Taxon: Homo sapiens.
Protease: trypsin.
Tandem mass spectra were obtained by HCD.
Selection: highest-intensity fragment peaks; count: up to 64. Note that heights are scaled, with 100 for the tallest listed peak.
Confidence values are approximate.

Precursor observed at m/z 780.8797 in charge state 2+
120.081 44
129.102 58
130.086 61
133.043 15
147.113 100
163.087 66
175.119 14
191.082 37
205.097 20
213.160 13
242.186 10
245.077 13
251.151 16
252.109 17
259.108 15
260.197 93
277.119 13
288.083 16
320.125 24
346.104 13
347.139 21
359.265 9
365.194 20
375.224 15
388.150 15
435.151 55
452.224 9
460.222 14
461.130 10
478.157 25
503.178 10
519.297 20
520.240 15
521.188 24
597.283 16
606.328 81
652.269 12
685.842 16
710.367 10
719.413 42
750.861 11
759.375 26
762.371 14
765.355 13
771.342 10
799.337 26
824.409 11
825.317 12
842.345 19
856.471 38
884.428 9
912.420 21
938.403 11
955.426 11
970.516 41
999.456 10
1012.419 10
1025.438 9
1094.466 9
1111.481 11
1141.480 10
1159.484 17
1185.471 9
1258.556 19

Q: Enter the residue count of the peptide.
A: 13 residues long.

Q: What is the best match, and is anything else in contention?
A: [Carbamyl]-FGDDLNHISC[Carbamidomethyl]VIK
Confidence: almost certain, 99%
Not ruled out: n/a

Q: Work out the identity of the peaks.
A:
120.081: F immonium
129.102: y1-H2O
130.086: y1-NH3
133.043: C(cam) immonium
147.113: y1
163.087: a1
191.082: b1
213.160: int VI
242.186: y2-H2O
251.151: int HI
252.109: int NH
260.197: y2
288.083: int GDD
347.139: int SC[Carbamidomethyl]V
359.265: y3
365.194: int LNH
452.224: int NHIS
460.222: int ISC[Carbamidomethyl]V
478.157: b4
519.297: y4
606.328: y5
685.842: y12++
719.413: y6
825.317: b7-NH3
842.345: b7
856.471: y7
938.403: b8-NH3
955.426: b8
970.516: y8
1025.438: b9-NH3
1185.471: b10-NH3

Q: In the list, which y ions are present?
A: y1, y2, y3, y4, y5, y6, y7, y8 and y12.

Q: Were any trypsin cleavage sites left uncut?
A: No, none.